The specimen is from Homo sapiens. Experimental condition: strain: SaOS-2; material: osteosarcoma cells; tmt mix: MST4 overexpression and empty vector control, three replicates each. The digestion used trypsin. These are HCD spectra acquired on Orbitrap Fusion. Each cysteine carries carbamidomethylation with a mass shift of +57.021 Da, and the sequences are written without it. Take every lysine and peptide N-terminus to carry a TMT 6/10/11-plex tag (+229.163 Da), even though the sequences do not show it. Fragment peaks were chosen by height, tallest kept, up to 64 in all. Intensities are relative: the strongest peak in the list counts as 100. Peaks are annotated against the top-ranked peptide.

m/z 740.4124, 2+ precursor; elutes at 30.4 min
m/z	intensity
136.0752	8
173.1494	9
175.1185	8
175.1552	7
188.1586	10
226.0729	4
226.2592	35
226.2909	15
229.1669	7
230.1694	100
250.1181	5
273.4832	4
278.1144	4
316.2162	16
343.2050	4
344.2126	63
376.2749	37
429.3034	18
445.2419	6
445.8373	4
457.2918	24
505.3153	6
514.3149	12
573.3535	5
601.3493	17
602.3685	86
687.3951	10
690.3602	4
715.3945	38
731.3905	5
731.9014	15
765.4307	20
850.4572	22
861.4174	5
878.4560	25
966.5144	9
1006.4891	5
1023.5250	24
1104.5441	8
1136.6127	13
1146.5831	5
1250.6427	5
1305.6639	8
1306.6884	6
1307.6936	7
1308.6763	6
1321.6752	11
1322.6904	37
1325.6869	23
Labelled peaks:
  230.1694 tag ion
  602.3685 y3
  344.2126 b1
  715.3945 b5
  376.2749 y1
  878.4560 b6
  457.2918 b2
  1023.5250 y7
  850.4572 a6
  765.4307 y4
  429.3034 a2
  601.3493 b4
  316.2162 a1
  731.9014 parent-NH3++
  1136.6127 y8
  514.3149 b3
  687.3951 a5
  966.5144 y6
  136.0752 immonium Y
  1104.5441 b8
  505.3153 y2
  861.4174 b6-NH3
  573.3535 a4
  250.1181 NY-CO internal
  1006.4891 y7-NH3
  278.1144 NY internal
Suggested sequence: NIGSNYPEK
Certainty: 0.99
Modifications: only the fixed ones | Chemical formula: C60[13C]8H108N14[15N]2O20 | Calculated monoisotopic mass: 1478.8135 Da | Mass error: -2.2 ppm | Source protein: E3 ubiquitin-protein ligase RBBP6 (RBBP6, Q7Z6E9) | Position in protein: 893-901 | Order not fixed by the main ion series: none